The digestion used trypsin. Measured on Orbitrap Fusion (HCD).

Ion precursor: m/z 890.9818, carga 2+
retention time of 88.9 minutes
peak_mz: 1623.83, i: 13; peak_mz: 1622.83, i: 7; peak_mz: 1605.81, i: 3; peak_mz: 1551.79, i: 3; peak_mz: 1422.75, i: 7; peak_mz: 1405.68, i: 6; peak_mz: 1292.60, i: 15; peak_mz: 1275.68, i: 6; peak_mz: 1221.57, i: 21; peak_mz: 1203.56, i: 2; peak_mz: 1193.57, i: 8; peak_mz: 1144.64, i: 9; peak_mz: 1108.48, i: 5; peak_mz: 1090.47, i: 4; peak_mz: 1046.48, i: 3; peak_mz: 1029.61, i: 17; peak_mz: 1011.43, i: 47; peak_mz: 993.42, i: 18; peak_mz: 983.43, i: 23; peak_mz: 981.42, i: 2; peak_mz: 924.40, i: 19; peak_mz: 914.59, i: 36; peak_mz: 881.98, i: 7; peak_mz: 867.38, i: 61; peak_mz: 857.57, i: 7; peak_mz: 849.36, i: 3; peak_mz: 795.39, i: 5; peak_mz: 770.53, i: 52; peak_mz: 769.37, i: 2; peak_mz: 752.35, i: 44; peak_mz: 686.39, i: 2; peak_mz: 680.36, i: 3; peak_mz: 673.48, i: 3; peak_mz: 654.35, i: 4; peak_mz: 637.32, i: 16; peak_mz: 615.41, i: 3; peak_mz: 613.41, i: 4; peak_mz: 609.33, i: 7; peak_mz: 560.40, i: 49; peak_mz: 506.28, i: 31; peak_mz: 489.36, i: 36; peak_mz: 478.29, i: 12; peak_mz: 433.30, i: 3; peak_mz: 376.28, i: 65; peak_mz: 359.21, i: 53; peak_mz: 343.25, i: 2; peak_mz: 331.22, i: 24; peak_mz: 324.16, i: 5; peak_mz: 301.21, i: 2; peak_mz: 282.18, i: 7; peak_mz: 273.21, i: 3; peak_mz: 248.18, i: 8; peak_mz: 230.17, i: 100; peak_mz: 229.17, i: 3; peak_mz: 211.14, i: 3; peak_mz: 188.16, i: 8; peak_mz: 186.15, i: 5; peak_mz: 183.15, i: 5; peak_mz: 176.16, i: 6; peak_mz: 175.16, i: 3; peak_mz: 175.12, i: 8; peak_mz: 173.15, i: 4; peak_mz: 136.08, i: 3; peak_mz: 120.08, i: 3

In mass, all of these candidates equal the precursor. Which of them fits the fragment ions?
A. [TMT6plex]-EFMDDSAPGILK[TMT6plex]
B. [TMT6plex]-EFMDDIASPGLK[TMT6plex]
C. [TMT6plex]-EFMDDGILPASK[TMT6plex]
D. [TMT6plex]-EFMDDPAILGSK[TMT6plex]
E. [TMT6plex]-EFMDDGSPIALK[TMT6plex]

The peptide is [TMT6plex]-EFMDDGSPIALK[TMT6plex] (E).

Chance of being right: 0.99
Explained peaks: 230.17 is intact tag, 376.28 is y1, 867.38 is b5, 359.21 is b1, 770.53 is y5, 560.40 is y3, 1011.43 is b7, 752.35 is b4, 914.59 is y7, 489.36 is y2, 506.28 is b2, 331.22 is a1, 983.43 is a7, 1221.57 is b9, 924.40 is b6, 993.42 is b7-H2O, 1029.61 is y8, 637.32 is b3, 1292.60 is b10, 478.29 is a2, 1144.64 is y9, 1193.57 is a9, 857.57 is y6, 282.18 is int. PIA, 881.98 is p-H2O^2, 609.33 is a3, 1422.75 is y11, 1405.68 is b11, 1275.68 is y10, 183.15 is int. PI-CO, 1108.48 is b8, 1090.47 is b8-H2O, 673.48 is y4, 211.14 is int. PI, 120.08 is F immonium, 849.36 is b5-H2O, 1203.56 is b9-H2O